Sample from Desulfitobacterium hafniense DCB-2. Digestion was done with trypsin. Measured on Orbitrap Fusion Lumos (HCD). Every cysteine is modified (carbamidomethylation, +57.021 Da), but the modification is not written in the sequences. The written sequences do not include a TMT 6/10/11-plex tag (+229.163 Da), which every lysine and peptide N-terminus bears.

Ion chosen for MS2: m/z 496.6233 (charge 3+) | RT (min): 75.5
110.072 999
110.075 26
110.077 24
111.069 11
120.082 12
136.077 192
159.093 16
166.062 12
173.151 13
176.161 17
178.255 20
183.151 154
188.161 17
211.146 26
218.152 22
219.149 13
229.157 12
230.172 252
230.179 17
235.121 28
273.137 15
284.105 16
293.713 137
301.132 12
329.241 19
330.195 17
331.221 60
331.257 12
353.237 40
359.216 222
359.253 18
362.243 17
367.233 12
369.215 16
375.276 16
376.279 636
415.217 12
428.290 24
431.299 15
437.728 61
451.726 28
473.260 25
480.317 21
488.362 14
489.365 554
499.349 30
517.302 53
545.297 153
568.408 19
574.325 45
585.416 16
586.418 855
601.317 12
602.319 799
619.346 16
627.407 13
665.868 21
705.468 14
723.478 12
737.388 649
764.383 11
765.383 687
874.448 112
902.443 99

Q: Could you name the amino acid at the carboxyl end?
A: K (lysine).

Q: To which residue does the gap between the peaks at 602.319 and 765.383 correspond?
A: The interval measures 163.064 and matches tyrosine (Y), residue mass 163.063.

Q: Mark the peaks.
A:
376.279,y1
489.365,y2
586.418,y3
293.713,y3^2
723.478,y4
362.243,y4^2
359.216,b1
545.297,b2
602.319,b3
765.383,b4
902.443,b5
451.726,b5^2
359.253,y1-NH3
568.408,y3-H2O
705.468,y4-H2O
331.221,a1
517.302,a2
574.325,a3
737.388,a4
874.448,a5
183.151,PL-CO internal
211.146,PL internal
235.121,HP internal
273.137,YH-CO internal
301.132,YH internal
110.072,immonium H
136.077,immonium Y
159.093,immonium W
230.172,whole tag

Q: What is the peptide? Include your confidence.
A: EWGYHPLK
Confidence: firm, 99%